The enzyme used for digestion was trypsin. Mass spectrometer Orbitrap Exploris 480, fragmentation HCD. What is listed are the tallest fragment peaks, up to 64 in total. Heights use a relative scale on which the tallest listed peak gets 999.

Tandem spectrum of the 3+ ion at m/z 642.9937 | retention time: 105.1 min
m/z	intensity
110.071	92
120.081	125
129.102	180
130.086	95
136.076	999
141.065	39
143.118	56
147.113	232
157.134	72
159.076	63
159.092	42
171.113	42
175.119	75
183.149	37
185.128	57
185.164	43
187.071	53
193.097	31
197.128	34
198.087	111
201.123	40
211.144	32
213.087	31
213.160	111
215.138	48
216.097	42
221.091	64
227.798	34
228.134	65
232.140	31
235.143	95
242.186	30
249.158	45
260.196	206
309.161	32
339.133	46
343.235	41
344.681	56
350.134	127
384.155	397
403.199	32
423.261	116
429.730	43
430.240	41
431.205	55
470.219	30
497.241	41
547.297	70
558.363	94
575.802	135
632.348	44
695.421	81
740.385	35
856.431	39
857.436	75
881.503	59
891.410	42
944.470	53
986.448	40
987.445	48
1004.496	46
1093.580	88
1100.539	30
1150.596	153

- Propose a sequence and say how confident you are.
  ADYVGSALGPDWHGGLALK (99%)

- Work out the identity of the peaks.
  m/z 110.071: H immonium
m/z 129.102: y1-H2O
m/z 130.086: y1-NH3
m/z 136.076: Y immonium
m/z 143.118: int LG-CO
m/z 147.113: y1
m/z 157.134: int AL-CO
m/z 159.076: a2
m/z 159.092: W immonium
m/z 171.113: int LG
m/z 185.128: int AL
m/z 187.071: b2
m/z 198.087: int GSA-H2O
m/z 213.087: int PD
m/z 216.097: int GSA
m/z 228.134: int GGL
m/z 242.186: y2-H2O
m/z 260.196: y2
m/z 350.134: b3
m/z 547.297: y10^2
m/z 558.363: y6
m/z 575.802: y11^2
m/z 632.348: y12^2
m/z 695.421: y7
m/z 881.503: y8
m/z 1093.580: y10
m/z 1150.596: y11

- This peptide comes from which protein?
  Pyridine nucleotide-disulfide oxidoreductase domain-containing protein 1 (Pyroxd1, Q3TMV7), residues 225 to 243.